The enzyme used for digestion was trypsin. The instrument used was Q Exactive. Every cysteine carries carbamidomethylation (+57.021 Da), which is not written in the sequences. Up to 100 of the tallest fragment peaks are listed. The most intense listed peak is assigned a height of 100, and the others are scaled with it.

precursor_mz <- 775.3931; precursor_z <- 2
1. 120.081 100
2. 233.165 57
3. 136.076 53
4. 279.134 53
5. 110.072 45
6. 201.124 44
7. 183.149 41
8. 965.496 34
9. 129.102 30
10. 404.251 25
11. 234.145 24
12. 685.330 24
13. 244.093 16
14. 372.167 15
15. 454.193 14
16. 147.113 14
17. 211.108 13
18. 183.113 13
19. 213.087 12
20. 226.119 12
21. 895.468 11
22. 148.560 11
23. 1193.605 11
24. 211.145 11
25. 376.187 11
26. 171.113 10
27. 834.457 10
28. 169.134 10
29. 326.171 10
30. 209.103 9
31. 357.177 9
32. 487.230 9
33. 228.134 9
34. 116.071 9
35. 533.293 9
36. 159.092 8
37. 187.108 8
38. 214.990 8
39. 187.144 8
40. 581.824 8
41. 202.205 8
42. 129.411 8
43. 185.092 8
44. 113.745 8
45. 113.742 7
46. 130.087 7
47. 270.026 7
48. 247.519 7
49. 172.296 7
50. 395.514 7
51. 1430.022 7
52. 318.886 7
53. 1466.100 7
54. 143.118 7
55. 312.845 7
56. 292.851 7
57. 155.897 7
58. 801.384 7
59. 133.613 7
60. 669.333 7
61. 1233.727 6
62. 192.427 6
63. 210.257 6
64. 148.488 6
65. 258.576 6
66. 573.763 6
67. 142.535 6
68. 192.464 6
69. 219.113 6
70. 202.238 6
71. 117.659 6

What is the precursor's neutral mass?
The m/z less the proton mass (1.00728), all multiplied by 2, is 1548.772 Da.

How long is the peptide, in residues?
A total of 14 residues.

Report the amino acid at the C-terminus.
Lysine, written K.

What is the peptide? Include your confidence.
{"EVQDLMSTLEAVSK": 0.99}

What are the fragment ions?
201.124 [a2], 965.496 [y9], 129.102 [y1-H2O], 404.251 [y4], 234.145 [y2], 454.193 [b4-H2O], 147.113 [y1], 211.108 [b2-H2O], 1193.605 [y11], 834.457 [y8], 357.177 [b3], 533.293 [y5], 130.087 [y1-NH3]